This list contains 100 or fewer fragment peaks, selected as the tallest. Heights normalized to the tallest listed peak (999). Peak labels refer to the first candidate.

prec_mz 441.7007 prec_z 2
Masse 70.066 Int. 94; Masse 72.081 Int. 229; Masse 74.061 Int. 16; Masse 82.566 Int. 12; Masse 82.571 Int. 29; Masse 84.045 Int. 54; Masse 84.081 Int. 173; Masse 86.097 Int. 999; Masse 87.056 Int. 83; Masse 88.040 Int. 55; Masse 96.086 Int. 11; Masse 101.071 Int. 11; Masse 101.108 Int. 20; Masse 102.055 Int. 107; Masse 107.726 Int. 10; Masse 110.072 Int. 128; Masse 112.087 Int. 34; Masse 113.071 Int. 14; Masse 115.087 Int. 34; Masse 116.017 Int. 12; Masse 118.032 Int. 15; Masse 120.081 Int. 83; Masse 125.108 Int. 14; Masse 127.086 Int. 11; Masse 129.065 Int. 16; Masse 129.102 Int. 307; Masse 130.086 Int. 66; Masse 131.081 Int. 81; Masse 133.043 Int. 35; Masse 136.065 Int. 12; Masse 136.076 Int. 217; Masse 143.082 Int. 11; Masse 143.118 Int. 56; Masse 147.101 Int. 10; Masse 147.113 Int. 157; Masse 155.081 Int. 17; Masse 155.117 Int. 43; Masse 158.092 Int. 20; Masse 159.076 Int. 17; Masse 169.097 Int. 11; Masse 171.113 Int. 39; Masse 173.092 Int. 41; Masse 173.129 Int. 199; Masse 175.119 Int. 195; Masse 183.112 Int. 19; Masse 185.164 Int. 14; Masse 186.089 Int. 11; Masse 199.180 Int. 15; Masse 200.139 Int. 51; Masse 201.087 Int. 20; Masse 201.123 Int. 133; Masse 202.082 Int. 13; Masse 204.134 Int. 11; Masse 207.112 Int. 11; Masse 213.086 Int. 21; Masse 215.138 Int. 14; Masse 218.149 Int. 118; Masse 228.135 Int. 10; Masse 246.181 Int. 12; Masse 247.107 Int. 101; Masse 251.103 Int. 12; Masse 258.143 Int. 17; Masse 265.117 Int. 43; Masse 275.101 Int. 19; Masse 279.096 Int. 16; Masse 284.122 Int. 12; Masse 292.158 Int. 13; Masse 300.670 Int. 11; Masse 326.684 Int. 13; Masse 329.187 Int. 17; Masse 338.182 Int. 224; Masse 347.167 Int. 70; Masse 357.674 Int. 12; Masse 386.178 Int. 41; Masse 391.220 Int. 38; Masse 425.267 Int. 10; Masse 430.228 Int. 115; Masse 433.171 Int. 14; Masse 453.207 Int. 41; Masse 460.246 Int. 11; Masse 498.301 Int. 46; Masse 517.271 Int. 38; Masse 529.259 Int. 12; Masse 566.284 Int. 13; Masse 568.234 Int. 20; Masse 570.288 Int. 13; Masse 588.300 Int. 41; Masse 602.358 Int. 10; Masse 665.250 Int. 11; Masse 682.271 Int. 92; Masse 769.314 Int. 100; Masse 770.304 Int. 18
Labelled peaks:
175.119,y1
338.182,y2
453.207,y3
568.234,y4
682.271,y5
769.314,y6
201.123,b2
158.092,y1-NH3
665.250,y5-NH3
183.112,b2-H2O
173.129,a2
202.082,int. SN
251.103,int. DY-CO
279.096,int. DY
86.097,imm L/I
87.056,imm N
88.040,imm D
112.087,imm R-NH3
136.076,imm Y
Candidates, best first: {"LSNDDYR": "confident"}
Modifications: none | Share of listed intensity explained: 45% | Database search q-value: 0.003 | Neutral mass: 881.387 Da | Stretches of unproven order: none

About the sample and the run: Cleavage enzyme: trypsin.